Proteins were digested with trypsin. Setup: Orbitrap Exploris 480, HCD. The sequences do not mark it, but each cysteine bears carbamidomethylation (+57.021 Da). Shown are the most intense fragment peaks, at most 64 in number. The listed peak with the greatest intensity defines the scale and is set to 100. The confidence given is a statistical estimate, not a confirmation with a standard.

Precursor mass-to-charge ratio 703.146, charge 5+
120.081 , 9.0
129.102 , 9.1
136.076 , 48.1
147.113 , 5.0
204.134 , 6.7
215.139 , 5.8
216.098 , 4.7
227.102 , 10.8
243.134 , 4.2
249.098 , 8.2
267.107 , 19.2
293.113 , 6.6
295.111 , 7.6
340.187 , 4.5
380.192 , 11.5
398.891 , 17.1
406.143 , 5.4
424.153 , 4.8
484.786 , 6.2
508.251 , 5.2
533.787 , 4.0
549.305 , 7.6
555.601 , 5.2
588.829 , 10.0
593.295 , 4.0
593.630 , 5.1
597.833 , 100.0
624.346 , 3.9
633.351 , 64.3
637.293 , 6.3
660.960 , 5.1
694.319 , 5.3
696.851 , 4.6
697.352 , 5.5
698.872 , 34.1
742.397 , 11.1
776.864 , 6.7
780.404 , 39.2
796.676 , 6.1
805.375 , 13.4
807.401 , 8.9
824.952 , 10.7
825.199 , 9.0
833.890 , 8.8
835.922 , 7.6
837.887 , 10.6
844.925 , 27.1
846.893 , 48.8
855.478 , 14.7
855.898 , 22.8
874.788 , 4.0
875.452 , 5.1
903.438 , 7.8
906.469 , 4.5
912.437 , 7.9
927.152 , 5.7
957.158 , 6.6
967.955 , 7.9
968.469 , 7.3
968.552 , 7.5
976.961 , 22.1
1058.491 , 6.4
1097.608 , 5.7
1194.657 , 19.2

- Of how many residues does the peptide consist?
  The peptide has 31 residues.

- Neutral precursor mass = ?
  3510.694 Da. Working: subtract the proton mass 1.00728 from the m/z, then multiply by 5.

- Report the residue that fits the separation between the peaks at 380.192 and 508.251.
  A residue mass of 128.059, that of glutamine (Q), matches the observed gap of 128.059.

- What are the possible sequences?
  {"EHIQEGIVTHTFCGTIEYMAPEILTRSGHGK": "very strong, 99%"}

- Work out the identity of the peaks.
  120.081: immonium F
129.102: y1-H2O
136.076: immonium Y
147.113: y1
204.134: y2
215.139: int(TI)
227.102: int(PE)
243.134: int(IE)
249.098: b2-H2O
267.107: b2
293.113: int(EY)
295.111: int(YM)
340.187: int(PEI)
380.192: b3
398.891: y11+++
406.143: int(EYM-H2O)
424.153: int(EYM)
484.786: y9++
508.251: b4
549.305: y10++
588.829: y11-H2O++
597.833: y11++
624.346: y12-H2O++
633.351: y12++
637.293: b5
694.319: b6
696.851: b12++
697.352: b12++ M+1
698.872: y13++
742.397: y7
776.864: b13++
780.404: y14++
805.375: b14++
807.401: b7
835.922: y15-H2O++
844.925: y15++
846.893: b15-H2O++
855.478: y8
855.898: b15++
903.438: b16-H2O++
906.469: b8
912.437: b16++
967.955: b17-H2O++
976.961: b17++
1058.491: b18++
1097.608: y10
1194.657: y11

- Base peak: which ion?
  The peak at m/z 597.833 belongs to y11++, i.e. the last 11 residues (PEILTRSGHGK), charge 2+.

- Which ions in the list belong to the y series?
  y1, y2, y7, y8, y9, y10, y11, y12, y13, y14 and y15.

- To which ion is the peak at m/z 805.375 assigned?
  The peak at m/z 805.375 is the ion b14++, which here means the first 14 residues (EHIQEGIVTHTFCG), charge 2+.